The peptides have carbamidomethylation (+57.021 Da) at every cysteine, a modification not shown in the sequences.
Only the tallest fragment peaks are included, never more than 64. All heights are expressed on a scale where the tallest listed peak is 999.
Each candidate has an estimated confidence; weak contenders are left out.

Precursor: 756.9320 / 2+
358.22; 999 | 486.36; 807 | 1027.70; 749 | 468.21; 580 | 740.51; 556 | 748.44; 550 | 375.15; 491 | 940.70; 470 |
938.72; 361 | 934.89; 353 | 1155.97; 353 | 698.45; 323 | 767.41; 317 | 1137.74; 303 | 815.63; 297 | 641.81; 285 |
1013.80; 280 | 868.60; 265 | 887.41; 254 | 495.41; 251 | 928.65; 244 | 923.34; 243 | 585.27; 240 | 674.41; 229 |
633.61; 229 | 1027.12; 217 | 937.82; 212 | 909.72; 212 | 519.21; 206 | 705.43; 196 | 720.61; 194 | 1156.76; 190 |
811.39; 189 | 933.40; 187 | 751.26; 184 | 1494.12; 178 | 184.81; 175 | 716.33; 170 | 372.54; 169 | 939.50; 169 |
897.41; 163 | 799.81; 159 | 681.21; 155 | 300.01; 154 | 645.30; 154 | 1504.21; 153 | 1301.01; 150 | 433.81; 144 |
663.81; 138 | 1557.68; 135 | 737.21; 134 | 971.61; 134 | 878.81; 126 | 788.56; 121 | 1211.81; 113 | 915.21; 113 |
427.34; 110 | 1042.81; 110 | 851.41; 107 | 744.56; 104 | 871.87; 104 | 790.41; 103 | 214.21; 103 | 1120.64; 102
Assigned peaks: 358.22 y3 | 486.36 y4 | 585.27 y5 | 698.45 y6 | 868.60 y8 | 645.30 b6 | 815.63 b8 | 928.65 b9 | 1027.70 b10 | 1137.74 b11-H2O
Top candidate: LVSMITGILVQPNK
Confidence: 99%
Modifications: none; Explained intensity: 27%; Bond coverage: 5 of 13; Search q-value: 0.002; Protein's organism: Desulfonema magnum; Precursor neutral mass: 1511.849 Da

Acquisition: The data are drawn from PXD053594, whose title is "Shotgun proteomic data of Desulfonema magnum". This one is from Desulfonema magnum str. Montpellier. The sample: material: cells; medium: succinate; extract: whole-cell lysate, in-solution tryptic digest (shotgun). The peptides result from digestion with trypsin. Instrument | Bruker Daltonics amaZon series. Fragment m/z values are accurate only to about 0.5.